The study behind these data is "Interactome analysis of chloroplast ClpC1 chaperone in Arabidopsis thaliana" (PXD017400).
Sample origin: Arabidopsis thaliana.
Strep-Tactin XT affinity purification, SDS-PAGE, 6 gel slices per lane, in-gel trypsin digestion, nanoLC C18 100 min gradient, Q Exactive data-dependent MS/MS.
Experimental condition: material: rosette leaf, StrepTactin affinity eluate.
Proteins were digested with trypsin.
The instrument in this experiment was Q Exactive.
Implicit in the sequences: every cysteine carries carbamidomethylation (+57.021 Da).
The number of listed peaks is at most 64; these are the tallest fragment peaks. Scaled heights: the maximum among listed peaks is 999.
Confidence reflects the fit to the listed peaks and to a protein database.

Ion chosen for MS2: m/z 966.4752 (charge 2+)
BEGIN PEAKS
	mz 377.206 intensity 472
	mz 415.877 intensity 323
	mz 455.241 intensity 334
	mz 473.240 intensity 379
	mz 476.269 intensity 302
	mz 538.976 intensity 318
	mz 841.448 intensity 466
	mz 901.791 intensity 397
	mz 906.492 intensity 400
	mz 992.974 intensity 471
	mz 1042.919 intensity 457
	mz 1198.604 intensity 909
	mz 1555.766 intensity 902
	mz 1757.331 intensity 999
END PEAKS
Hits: {"(pyro)-QFLTNFEDIHEVVTEK": "highly likely, 90%"}
Monoisotopic mass: 1930.9313 Da; Error: +2.4 ppm; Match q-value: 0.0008; Observed mass: 1930.936 Da
Labelled peaks: y3+ (377.206) | y4+ (476.269) | y7+ (841.448) | y10+ (1198.604) | b4+ (473.240) | b13+ (1555.766) | b4-H2O+ (455.241)